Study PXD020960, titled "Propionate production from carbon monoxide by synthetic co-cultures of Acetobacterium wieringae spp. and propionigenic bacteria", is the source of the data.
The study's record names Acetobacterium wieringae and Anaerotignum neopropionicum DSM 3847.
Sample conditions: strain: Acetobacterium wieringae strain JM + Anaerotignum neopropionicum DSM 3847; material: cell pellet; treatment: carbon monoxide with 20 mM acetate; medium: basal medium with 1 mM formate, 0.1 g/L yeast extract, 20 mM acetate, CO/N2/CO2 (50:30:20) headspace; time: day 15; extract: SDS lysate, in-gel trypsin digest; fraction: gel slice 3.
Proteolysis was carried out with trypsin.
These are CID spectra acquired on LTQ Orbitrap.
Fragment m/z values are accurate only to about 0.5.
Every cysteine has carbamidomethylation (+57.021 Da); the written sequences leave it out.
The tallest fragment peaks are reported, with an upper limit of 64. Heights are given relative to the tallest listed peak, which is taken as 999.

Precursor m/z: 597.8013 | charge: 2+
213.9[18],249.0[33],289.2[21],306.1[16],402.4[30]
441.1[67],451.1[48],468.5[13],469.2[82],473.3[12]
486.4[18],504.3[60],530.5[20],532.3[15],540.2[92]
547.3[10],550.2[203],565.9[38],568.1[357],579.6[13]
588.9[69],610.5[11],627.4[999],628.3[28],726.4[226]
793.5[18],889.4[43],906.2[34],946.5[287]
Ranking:
* TM[Oxidation]GYVPGAINR (very high, 99%)
Monoisotopic mass: 1193.5863 Da | Precursor mass error: +1.5 ppm | Intensity explained: 90% | Bonds covered: 6 of 10 | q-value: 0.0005 | Source protein: Large ribosomal subunit protein bL25 (rplY, A0A5D0WQZ6) | Position in protein: 25-35 | Protein's organism: Acetobacterium wieringae | Precursor neutral mass: 1193.588 Da | Residues the ladder does not order: T1-M2, G3-Y4, P6-G7, N10-R11
Fragment assignments:
289.2 y2 +NR
402.4 y3 +I
473.3 y4 +A
627.4 y6 +PG
726.4 y7 +V
946.5 y9 +GY
249.0 b2 +TM[Oxidation]
469.2 b4 +GY
568.1 b5 +V
906.2 b9
451.1 b4-18
550.2 b5-18
441.1 a4
540.2 a5
588.9 p-18^2
628.3 y6 isotope